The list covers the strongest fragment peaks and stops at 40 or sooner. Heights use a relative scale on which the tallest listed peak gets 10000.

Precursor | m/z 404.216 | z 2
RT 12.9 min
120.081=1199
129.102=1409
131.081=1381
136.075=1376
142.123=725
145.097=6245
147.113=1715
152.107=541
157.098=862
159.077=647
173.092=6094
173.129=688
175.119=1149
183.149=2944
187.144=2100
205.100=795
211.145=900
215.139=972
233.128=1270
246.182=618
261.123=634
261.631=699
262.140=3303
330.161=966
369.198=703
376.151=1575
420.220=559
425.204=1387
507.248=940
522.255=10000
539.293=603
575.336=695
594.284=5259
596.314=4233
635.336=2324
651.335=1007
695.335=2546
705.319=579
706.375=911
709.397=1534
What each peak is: {"147.113": "y1", "262.140": "y2", "425.204": "y3", "522.255": "y4", "261.631": "y4++", "635.336": "y5", "706.375": "y6", "173.092": "b2", "129.102": "y1-H2O", "145.097": "a2", "183.149": "IP-CO internal", "211.145": "IP internal", "233.128": "PY-CO internal", "261.123": "PY internal", "376.151": "PYD internal", "136.075": "immonium Y"}
Suggested sequence: TAIPYDK, firm, 99%
Modified residues: none | Chemical formula: C37H58N8O12 | Calculated mass: 806.4174 Da | Intensity explained: 58% | Protein: CD302 antigen (Cd302, Q5FVR3) | Protein's organism: Rattus norvegicus | Precursor neutral mass: 806.417 Da | Stretches of unproven order: none

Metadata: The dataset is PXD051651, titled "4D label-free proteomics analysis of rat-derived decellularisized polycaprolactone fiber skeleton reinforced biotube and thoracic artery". The sample analysed here came from Rattus norvegicus. The sample: material: decellularized polycaprolactone fiber reinforced biotube. The proteins were cleaved with trypsin. The fragmentation method was HCD, and the measurements were made on Orbitrap Fusion.